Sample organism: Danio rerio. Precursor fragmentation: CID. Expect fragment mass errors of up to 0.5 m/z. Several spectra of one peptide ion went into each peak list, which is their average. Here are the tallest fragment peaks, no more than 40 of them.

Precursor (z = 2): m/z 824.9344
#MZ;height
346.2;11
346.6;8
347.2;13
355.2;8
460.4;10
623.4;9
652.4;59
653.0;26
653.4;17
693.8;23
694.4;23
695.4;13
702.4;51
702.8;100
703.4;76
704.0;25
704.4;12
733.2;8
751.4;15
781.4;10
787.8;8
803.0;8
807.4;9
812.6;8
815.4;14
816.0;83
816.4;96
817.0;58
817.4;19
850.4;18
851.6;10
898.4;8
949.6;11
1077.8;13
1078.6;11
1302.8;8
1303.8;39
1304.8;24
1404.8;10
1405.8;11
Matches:
1) LMTPEQVVQYIAEK (99%)
Molecular formula: C74H121N17O23S
Calculated monoisotopic mass: 1647.8542 Da
Share of listed intensity explained: 48%
Order taken from the database: L1-M2, P4-E5, A12-K14
Ions assigned:
* 702.8 = y12^2
* 816.4 = precursor-H2O^2
* 652.4 = y11^2
* 1303.8 = y11
* 1304.8 = y11 iso1
* 850.4 = y7
* 751.4 = y6
* 347.2 = y3
* 1077.8 = y9
* 949.6 = y8
* 346.2 = b3
* 781.4 = b7-H2O
* 460.4 = y4
* 1404.8 = y12
* 851.6 = y7 iso1
* 623.4 = y5
* 898.4 = b8
* 733.2 = y6-H2O
* 1302.8 = b11